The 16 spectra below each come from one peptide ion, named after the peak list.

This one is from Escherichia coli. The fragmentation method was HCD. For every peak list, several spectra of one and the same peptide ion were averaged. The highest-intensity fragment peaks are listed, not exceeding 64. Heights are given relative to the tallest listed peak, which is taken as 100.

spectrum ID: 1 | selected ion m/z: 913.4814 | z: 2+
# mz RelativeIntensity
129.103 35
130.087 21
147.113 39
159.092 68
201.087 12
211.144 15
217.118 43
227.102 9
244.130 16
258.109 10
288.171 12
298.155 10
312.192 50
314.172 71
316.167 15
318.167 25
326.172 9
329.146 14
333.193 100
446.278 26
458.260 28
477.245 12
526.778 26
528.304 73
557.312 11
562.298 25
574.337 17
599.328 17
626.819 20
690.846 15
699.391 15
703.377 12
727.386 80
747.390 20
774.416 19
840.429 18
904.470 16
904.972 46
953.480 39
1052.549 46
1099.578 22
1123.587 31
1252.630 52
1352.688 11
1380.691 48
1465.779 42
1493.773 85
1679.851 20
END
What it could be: {"RLNSQQPEVAEQLWK": 0.99}
Elemental formula: C80H128N24O25 | Matched intensity: 77%
Marked peaks: 333.193 y2; 1493.773 b13; 727.386 b6; 159.092 Imm-W; 1252.630 b11; 1380.691 b12; 904.972 prec-NH3^2+; 1052.549 b9; 1465.779 a13; 953.480 b8; 147.113 y1; 129.103 y1-H2O; 1123.587 b10; 526.778 b9^2+; 446.278 y3; 562.298 b10^2+; 1099.578 y9; 130.087 y1-NH3; 747.390 b13^2+; 1679.851 b14; 626.819 b11^2+; 774.416 y6; 840.429 b14^2+; 599.328 b5; 574.337 y4; 904.470 prec-H2O^2+; 690.846 b12^2+; 699.391 a6; 316.167 y2-NH3; 329.146 int AEQ; 703.377 y5; 201.087 int AE; 477.245 b8^2+; 1352.688 a12; 557.312 y4-NH3; 258.109 int EQ; 326.172 int PEV; 227.102 int PE

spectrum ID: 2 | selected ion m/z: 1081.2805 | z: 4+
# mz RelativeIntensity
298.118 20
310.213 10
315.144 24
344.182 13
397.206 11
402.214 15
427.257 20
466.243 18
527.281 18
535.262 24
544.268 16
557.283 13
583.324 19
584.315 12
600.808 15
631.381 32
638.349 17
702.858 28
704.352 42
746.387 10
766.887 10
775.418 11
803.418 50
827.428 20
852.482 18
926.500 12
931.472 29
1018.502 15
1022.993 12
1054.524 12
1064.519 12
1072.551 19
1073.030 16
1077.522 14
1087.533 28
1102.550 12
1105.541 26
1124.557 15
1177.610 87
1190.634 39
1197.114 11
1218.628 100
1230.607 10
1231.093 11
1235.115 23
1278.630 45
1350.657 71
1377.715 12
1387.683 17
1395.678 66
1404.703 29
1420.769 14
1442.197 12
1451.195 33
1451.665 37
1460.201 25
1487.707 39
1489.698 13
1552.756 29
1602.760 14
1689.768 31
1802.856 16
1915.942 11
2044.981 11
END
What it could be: {"RQGGGTFVQSSLWQSFSDPLVELLSDHPESQYDLLETR": 0.99}
Elemental formula: C191H289N51O64 | Matched intensity: 73%
Marked peaks: 1218.628 b12; 1177.610 y20^2+; 1350.657 y11; 1395.678 y24^2+; 803.418 b8; 1278.630 y22^2+; 704.352 b7; 1190.634 a12; 1487.707 y12; 1451.195 y25-NH3^2+; 631.381 y5; 1689.768 y14; 1552.756 y26^2+; 1404.703 b13; 931.472 b9; 1087.533 b11-H2O; 702.858 b13^2+; 1105.541 b11; 315.144 int WQ; 1235.115 y21^2+; 1072.551 y18^2+; 466.243 b9^2+; 1387.683 b13-NH3; 544.268 b11-H2O^2+; 1802.856 y15; 600.808 b12-H2O^2+; 1124.557 y9; 1018.502 b10; 402.214 b8^2+; 1602.760 y13; 344.182 int LET; 557.283 b6; 1022.993 y17^2+; 2044.981 y17; 775.418 a8; 1915.942 y16; 310.213 int PLV; 766.887 b14^2+

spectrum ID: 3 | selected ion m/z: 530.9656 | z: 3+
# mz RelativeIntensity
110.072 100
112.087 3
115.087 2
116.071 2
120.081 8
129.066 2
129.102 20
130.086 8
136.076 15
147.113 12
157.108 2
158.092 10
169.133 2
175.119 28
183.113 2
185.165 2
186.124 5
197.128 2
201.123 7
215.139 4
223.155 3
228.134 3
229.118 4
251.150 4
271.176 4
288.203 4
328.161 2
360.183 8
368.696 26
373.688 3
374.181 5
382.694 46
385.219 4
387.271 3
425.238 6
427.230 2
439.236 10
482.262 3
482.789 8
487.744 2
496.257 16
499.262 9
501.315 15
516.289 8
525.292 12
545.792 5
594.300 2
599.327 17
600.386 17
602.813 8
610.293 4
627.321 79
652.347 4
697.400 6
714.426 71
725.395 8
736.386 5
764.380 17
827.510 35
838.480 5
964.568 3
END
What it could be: {"RVEGGQHLNVNVLR": 0.99}
Elemental formula: C67H115N25O20 | Matched intensity: 81%
Marked peaks: 110.072 Imm-H; 627.321 b6; 714.426 y6; 382.694 b7^2+; 827.510 y7; 175.119 y1; 599.327 a6; 764.380 b7; 600.386 y5; 496.257 b9^2+; 501.315 y4; 525.292 prec-NH3^3+; 158.092 y1-NH3; 439.236 b8^2+; 499.262 b5; 602.813 b11^2+; 120.081 b2-NH3^2+; 482.789 y8^2+; 201.123 int VE-CO; 697.400 y6-NH3; 374.181 b7-NH3^2+; 736.386 a7; 545.792 b10^2+; 385.219 b3; 610.293 b6-NH3; 251.150 int HL; 652.347 b12^2+; 288.203 y2; 229.118 int VE; 271.176 y2-NH3; 964.568 y8; 228.134 int LN; 387.271 y3; 223.155 int HL-CO; 373.688 b7-H2O^2+; 112.087 Imm-R-NH3; 328.161 int NVN; 487.744 b9-NH3^2+; 157.108 y1-H2O; 427.230 int NVNV; 594.300 b11-NH3^2+

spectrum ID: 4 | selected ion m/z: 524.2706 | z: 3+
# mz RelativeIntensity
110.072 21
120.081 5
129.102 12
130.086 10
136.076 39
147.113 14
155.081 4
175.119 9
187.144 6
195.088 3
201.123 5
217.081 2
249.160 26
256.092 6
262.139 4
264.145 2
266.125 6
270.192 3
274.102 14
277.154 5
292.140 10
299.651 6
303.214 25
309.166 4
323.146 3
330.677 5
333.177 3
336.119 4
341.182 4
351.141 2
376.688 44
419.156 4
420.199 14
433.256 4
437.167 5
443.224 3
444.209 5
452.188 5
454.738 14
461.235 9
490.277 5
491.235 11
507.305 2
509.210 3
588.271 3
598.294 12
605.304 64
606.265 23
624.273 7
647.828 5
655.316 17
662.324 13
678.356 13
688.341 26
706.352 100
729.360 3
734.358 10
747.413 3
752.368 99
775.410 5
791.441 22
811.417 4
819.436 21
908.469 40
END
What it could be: {"RIYGDTIPGHQADK": 0.99}
Elemental formula: C68H107N21O22 | Matched intensity: 80%
Marked peaks: 706.352 b6; 752.368 y7; 605.304 b5; 376.688 y7^2+; 136.076 Imm-Y; 249.160 int IY-CO; 688.341 b6-H2O; 606.265 int PGHQAD; 791.441 a7; 819.436 b7; 110.072 Imm-H; 655.316 y6; 147.113 y1; 420.199 int PGHQ; 274.102 int GDT; 678.356 a6; 129.102 y1-H2O; 598.294 y5; 491.235 int PGHQA; 292.140 int PGH; 130.086 y1-NH3; 734.358 y7-H2O; 461.235 y4; 299.651 y5^2+; 266.125 int HQ; 256.092 int GDT-H2O; 277.154 int IY; 444.209 y4-NH3; 490.277 b4; 452.188 int HQAD; 437.167 int YGDT; 433.256 b3; 262.139 y2; 155.081 int PG; 336.119 int YGD; 195.088 int GH; 323.146 int GHQ; 443.224 y4-H2O; 333.177 y3; 270.192 b2; 217.081 int DT

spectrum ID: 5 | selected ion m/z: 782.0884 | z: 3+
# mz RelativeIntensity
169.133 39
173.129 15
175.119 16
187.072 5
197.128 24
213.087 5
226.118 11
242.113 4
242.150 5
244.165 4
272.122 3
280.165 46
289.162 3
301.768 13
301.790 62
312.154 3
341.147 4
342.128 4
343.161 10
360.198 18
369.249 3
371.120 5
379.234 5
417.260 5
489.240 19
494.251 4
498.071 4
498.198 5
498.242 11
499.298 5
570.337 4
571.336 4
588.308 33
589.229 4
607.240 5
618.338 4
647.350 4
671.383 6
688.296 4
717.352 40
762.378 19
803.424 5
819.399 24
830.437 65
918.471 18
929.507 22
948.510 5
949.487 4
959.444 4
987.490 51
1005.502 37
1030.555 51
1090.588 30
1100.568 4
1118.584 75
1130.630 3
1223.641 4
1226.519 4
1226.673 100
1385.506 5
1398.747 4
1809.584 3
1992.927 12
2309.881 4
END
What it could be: {"RIFTEDGVSIPVTVIEVEANR": 0.99}
Elemental formula: C103H170N28O34 | Matched intensity: 69%
Marked peaks: 1226.673 y11; 1118.584 b10; 830.437 y7; 1030.555 y9; 987.490 b9-H2O; 717.352 y6; 169.133 int PV-CO; 1005.502 b9; 588.308 y5; 1090.588 a10; 197.128 int PV; 819.399 b7; 929.507 y8; 762.378 b6; 489.240 y4; 918.471 b8; 360.198 y3; 175.119 y1; 417.260 b3; 647.350 b5; 494.251 b9-H2O^2+; 1100.568 b10-H2O; 272.122 int DGV; 289.162 y2

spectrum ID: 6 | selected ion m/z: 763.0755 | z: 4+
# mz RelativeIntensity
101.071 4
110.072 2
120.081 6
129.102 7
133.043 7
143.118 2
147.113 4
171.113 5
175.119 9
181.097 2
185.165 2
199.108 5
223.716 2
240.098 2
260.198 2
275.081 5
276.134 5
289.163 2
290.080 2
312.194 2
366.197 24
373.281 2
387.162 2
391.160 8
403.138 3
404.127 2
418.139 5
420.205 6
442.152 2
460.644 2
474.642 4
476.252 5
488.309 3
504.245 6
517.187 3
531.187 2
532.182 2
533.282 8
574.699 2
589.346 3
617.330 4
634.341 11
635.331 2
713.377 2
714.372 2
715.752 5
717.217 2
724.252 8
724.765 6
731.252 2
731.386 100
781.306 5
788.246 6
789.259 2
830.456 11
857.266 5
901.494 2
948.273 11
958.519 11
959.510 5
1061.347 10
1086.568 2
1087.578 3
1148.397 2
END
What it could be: {"SC(+57.02)GHC(+57.02)DAC(+57.02)ISGNQINC(+57.02)EQGAVPTIMNR": 0.99}
Elemental formula: C118H193N41O44S5 | Matched intensity: 78%
Marked peaks: 731.386 y6; 366.197 y6^2+; 634.341 y5; 948.273 b8; 958.519 y9; 830.456 y7; 1061.347 b9; 175.119 y1; 724.252 b13^2+; 533.282 y4; 133.043 Imm-C(cam); 724.765 b13^2+ M+1; 420.205 y3; 788.246 b7; 959.510 y9 M+1; 199.108 int PT; 418.139 int C(+57.02)EQ; 275.081 int NC(+57.02); 715.752 b13-NH3^2+; 171.113 int AV; 101.071 Imm-Q; 474.642 b8^2+; 717.217 b6; 714.372 y6-NH3; 901.494 y8; 404.127 int NC(+57.02)E; 110.072 Imm-H; 532.182 int NC(+57.02)EQ; 387.162 int SGNQ; 290.080 int C(+57.02)E; 1148.397 b10; 789.259 b7 M+1; 312.194 int PTI; 531.187 b9^2+; 574.699 b10^2+; 1086.568 y10; 143.118 int AV-CO; 713.377 y6-H2O; 181.097 int PT-H2O; 289.163 y2; 442.152 b4

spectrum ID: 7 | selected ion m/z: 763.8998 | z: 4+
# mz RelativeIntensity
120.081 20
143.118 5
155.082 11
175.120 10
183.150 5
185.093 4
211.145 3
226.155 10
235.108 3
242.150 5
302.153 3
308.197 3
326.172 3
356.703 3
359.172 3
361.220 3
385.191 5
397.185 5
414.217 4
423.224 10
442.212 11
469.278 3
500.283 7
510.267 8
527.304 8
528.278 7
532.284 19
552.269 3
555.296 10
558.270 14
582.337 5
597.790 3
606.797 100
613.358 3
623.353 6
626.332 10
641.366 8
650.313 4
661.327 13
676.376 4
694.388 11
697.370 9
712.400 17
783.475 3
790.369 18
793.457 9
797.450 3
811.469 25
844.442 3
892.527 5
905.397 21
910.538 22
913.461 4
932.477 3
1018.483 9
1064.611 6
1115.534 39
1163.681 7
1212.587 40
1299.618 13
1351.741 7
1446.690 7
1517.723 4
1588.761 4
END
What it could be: {"SGVGGGILAVVPGVMGIAAFSPPLDEEGNSVR": 0.99}
Elemental formula: C134H218N36O43S | Matched intensity: 88%
Marked peaks: 606.797 y11^2+; 1212.587 y11; 1115.534 y10; 811.469 b10; 910.538 b11; 905.397 y8; 120.081 Imm-F; 532.284 y5; 790.369 y7; 712.400 b9; 558.270 y10^2+; 661.327 y6; 1299.618 y12; 155.082 int PG; 442.212 int PGVMG; 694.388 b9-H2O; 555.296 int PGVMGI; 423.224 int PPLD; 175.120 y1; 1018.483 y9; 793.457 b10-H2O; 641.366 b8; 510.267 b7-H2O; 528.278 b7; 500.283 a7; 1446.690 y13; 1163.681 b14; 1351.741 b16; 1064.611 b13; 623.353 b8-H2O; 385.191 int PGVM; 242.150 int GIA; 892.527 b11-H2O; 183.150 int PL-CO; 397.185 b6-H2O; 1588.761 y15; 1517.723 y14; 185.093 int SP; 650.313 y12^2+; 783.475 a10; 211.145 int PL; 326.172 int PLD; 308.197 int PPL; 235.108 int FS; 361.220 y3; 597.790 y11-H2O^2+; 302.153 int MGI; 613.358 a8; 552.269 int PPLDE

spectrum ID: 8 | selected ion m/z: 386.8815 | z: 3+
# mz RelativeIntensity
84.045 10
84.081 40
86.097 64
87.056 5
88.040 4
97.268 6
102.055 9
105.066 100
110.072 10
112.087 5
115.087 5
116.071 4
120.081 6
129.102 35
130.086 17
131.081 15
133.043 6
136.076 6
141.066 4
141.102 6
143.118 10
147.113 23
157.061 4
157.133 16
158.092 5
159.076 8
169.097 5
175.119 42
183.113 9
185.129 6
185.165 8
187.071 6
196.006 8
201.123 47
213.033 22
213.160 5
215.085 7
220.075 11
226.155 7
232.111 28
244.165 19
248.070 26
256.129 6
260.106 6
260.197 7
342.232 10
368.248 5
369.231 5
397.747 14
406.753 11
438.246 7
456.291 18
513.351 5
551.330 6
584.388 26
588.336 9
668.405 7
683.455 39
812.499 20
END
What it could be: {"SC(+57.02)VEVARLPK": 0.99}
Elemental formula: C49H87N15O15S | Matched intensity: 47%
Marked peaks: 86.097 Imm-L/I; 84.081 Imm-K-NH3; 683.455 y6; 129.102 y1-H2O; 248.070 b2; 584.388 y5; 147.113 y1; 812.499 y7; 244.165 y2; 456.291 y8^2+; 130.086 y1-NH3; 397.747 y7-H2O^2+; 406.753 y7^2+; 220.075 a2; 84.045 Imm-E-H2O; 342.232 y6^2+; 102.055 Imm-E; 226.155 y2-H2O; 133.043 Imm-C(cam); 513.351 y4; 112.087 Imm-R-NH3

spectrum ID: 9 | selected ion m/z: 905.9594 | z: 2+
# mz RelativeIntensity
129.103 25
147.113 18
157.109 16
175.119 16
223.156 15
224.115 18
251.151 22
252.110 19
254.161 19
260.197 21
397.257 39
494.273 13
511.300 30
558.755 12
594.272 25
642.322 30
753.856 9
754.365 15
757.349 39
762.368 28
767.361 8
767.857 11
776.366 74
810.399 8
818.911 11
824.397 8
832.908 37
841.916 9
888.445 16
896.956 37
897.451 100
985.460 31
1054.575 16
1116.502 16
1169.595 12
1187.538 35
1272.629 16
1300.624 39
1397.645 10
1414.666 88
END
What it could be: {"RPVSSDDVEMAINHIK": 0.99}
Elemental formula: C76H127N23O26S | Matched intensity: 88%
Marked peaks: 897.451 prec-NH3^2+; 1414.666 b13; 776.366 b14^2+; 1300.624 b12; 757.349 b7; 397.257 y3; 896.956 prec-H2O^2+; 832.908 b15^2+; 1187.538 b11; 985.460 b9; 642.322 b6; 511.300 y4; 594.272 b11^2+; 129.103 y1-H2O; 251.151 int HI; 260.197 y2; 252.110 int NH; 254.161 b2; 224.115 int NH-CO; 147.113 y1; 1272.629 a12; 1116.502 b10; 1054.575 y9; 223.156 int HI-CO; 494.273 y4-NH3; 558.755 b10^2+; 1169.595 y10; 767.857 b14-NH3^2+; 818.911 y15-H2O^2+; 1397.645 b13-NH3; 824.397 b15-NH3^2+; 767.361 b14-H2O^2+

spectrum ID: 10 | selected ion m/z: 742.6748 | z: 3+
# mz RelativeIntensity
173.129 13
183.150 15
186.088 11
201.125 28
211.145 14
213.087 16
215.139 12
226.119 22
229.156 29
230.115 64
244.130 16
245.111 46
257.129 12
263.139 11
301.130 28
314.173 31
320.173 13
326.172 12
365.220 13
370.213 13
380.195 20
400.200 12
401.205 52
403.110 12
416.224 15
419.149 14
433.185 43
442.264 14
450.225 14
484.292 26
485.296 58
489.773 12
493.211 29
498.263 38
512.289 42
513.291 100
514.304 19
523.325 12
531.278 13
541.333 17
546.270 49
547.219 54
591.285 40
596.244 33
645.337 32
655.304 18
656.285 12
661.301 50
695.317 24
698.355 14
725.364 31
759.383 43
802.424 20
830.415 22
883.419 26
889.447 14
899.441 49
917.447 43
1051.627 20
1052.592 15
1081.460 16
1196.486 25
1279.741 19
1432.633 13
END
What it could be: {"RYPEVNASIDGDDVVYHNY": 0.99}
Elemental formula: C98H140N26O34 | Matched intensity: 32%
Marked peaks: 899.441 b8-H2O; 546.270 b4; 759.383 b6; 917.447 b8; 433.185 y3; 596.244 y4; 645.337 b5; 314.173 b5-H2O^2+; 1196.486 y10; 695.317 y5; 830.415 b7; 802.424 a7; 380.195 b6^2+; 1081.460 y9; 450.225 b8-H2O^2+; 889.447 a8; 1432.633 b13; 320.173 b2; 403.110 int DGDD; 400.200 b3-NH3; 326.172 int PEV

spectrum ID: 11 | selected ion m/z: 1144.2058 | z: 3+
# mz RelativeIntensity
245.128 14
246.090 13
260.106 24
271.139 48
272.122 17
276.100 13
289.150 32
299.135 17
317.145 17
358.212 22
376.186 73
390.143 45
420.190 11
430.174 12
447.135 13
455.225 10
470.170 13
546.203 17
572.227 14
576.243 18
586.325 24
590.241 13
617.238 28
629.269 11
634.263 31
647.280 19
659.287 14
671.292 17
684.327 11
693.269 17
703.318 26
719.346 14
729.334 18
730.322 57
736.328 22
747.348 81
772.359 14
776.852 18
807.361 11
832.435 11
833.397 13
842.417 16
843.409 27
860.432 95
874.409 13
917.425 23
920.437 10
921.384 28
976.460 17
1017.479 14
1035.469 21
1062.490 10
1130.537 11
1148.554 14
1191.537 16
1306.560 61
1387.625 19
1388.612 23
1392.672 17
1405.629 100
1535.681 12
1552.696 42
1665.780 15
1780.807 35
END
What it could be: {"SGMNPFLLDSEDVFIDLLTDSGTGAVTQSMQAA": 0.90}
Elemental formula: C147H232N36O54S2 | Matched intensity: 73%
Marked peaks: 1405.629 b13; 860.432 b8; 747.348 b7; 376.186 int FID; 1306.560 b12; 730.322 b7-NH3; 271.139 y3-H2O; 390.143 b4; 1552.696 b14; 1780.807 b16; 289.150 y3; 634.263 b6; 617.238 b6-NH3; 843.409 b8-NH3; 586.325 int PFLLD; 260.106 int MQ; 1388.612 b13-NH3; 358.212 int PFL; 736.328 y7; 1387.625 b13-H2O; 729.334 b7-H2O; 299.135 int TQS-H2O; 317.145 int TQS; 272.122 y3-NH3; 842.417 b8-H2O; 1191.537 b11; 1665.780 b15; 245.128 int PF; 719.346 a7; 246.090 int MN; 447.135 int DSED; 470.170 b5-NH3; 276.100 b3; 1535.681 b14-NH3; 832.435 a8; 420.190 y4; 1062.490 b10

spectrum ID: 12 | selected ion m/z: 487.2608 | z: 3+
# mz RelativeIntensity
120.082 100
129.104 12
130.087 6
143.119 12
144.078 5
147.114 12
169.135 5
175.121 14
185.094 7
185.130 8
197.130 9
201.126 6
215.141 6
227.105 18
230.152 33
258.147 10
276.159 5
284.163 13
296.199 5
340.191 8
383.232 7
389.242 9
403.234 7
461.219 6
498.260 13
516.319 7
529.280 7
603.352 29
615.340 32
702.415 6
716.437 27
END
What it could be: {"SPVVDISFPEIEK": 0.99}
Elemental formula: C67H106N14O22 | Matched intensity: 63%
Marked peaks: 120.082 Imm-F; 615.340 y5; 227.105 int PE; 498.260 b5; 284.163 b3; 129.104 y1-H2O; 147.114 y1; 258.147 y2-H2O; 389.242 y3; 197.130 int PV; 340.191 int PEI; 185.094 b2; 383.232 b4; 130.087 y1-NH3; 201.126 int IS; 276.159 y2; 169.135 int PV-CO; 296.199 int PVV

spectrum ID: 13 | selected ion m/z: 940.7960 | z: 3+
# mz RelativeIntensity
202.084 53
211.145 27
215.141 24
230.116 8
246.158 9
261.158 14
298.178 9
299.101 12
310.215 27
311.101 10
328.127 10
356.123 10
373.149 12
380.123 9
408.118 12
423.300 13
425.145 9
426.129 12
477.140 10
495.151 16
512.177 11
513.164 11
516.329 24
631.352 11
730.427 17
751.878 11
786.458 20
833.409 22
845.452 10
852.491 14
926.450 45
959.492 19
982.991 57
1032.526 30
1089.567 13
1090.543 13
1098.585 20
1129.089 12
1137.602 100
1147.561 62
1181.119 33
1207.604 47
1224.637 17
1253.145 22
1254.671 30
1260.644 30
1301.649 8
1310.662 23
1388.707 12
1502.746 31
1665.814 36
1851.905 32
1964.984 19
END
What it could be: {"SNNGSSPLVLWYNQLGMNDVDRVGGK": 0.99}
Elemental formula: C121H190N36O40S | Matched intensity: 72%
Marked peaks: 1137.602 y20^2+; 1147.561 y11; 982.991 y17^2+; 202.084 b2; 926.450 y16^2+; 1665.814 y15; 1181.119 y21^2+; 1851.905 y16; 1502.746 y14; 1032.526 y18^2+; 1260.644 y12; 310.215 int PLV; 211.145 int PL; 516.329 y5; 833.409 y15^2+; 1253.145 y23^2+; 1964.984 y17; 959.492 y9; 1224.637 y22^2+; 730.427 y7; 261.158 y3; 1090.543 y10; 423.300 int PLVL; 373.149 b4; 1129.089 y20-NH3^2+; 1388.707 y13; 299.101 b3-NH3; 751.878 y14^2+; 631.352 y6; 356.123 b4-NH3; 845.452 y8; 298.178 int SPL

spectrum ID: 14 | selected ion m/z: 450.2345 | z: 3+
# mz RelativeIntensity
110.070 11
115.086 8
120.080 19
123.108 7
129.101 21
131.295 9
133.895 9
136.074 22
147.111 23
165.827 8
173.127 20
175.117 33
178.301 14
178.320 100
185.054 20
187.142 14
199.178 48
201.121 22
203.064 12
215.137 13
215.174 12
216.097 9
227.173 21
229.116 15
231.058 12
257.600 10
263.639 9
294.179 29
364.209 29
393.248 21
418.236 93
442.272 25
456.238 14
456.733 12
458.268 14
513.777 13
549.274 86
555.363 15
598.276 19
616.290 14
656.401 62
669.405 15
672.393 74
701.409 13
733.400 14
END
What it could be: {"SQTEVAAIMGVSR": 0.90}
Elemental formula: C55H97N17O20S | Matched intensity: 25%
Marked peaks: 418.236 y4; 549.274 y5; 175.117 y1; 598.276 b6-H2O; 733.400 y7; 616.290 b6; 216.097 b2

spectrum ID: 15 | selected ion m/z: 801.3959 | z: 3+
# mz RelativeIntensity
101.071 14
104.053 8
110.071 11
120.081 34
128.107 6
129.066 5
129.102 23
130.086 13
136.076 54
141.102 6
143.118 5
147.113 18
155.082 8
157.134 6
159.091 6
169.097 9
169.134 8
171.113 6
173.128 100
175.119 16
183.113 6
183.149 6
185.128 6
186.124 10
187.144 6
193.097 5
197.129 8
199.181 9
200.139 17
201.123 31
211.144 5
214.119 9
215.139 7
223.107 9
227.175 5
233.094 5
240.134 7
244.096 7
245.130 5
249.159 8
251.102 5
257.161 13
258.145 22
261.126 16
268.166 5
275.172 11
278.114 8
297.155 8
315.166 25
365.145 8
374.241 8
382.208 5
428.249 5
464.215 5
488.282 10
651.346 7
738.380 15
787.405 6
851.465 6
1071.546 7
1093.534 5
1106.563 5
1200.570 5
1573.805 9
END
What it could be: {"SINLM(+15.99)EM(+15.99)PGLNVGYLSYNVQK": 0.99}
Elemental formula: C105H168N26O34S2 | Matched intensity: 68%
Marked peaks: 173.128 a2; 136.076 Imm-Y; 201.123 b2; 315.166 b3; 129.102 y1-H2O; 258.145 y2-NH3; 147.113 y1; 261.126 int LM(+15.99); 738.380 y6; 101.071 Imm-Q; 257.161 y2-H2O; 130.086 y1-NH3; 275.172 y2; 186.124 int NV-CO; 488.282 y4; 214.119 int NV; 223.107 int SY-CO; 155.082 int PG; 278.114 int YN; 104.053 Imm-M; 365.145 int SYN; 297.155 b3-H2O; 374.241 y3; 651.346 y5; 1071.546 y9; 851.465 y7; 171.113 int GL; 183.113 b2-H2O; 268.166 int PGL; 464.215 int SYNV; 428.249 b4; 382.208 int PGLN; 251.102 int SY; 143.118 int GL-CO; 233.094 int SY-H2O

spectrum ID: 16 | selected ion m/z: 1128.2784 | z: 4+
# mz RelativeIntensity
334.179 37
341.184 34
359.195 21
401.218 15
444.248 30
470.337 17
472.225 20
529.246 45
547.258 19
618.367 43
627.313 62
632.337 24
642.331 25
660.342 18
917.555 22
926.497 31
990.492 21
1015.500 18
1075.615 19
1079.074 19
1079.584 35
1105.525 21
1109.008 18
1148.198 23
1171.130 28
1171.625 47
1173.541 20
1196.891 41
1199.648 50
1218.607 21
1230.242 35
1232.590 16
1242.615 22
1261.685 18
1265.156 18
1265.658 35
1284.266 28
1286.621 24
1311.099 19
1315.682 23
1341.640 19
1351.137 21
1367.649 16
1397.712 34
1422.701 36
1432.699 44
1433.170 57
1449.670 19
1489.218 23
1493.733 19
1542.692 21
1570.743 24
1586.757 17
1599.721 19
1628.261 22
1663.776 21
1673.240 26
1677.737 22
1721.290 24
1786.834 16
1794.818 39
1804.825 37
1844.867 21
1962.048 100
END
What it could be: {"SLASMGIYVFDADYLYELLEEDDRDENSSHDFGKDLIPK": 0.90}
Elemental formula: C200H297N47O70S | Matched intensity: 32%
Marked peaks: 529.246 b6-H2O; 1196.891 y30^3+; 1794.818 y30^2+; 334.179 int GIY; 341.184 b4-H2O; 1284.266 y32^3+; 642.331 b7-H2O; 1721.290 y29^2+; 1570.743 y26^2+; 1286.621 y22^2+; 1489.218 y25^2+; 917.555 y8; 1628.261 y27^2+; 1351.137 y23^2+; 359.195 b4; 1663.776 y28^2+; 1173.541 y20^2+; 472.225 b5-H2O; 547.258 b6; 1109.008 y19^2+; 660.342 b7; 470.337 y4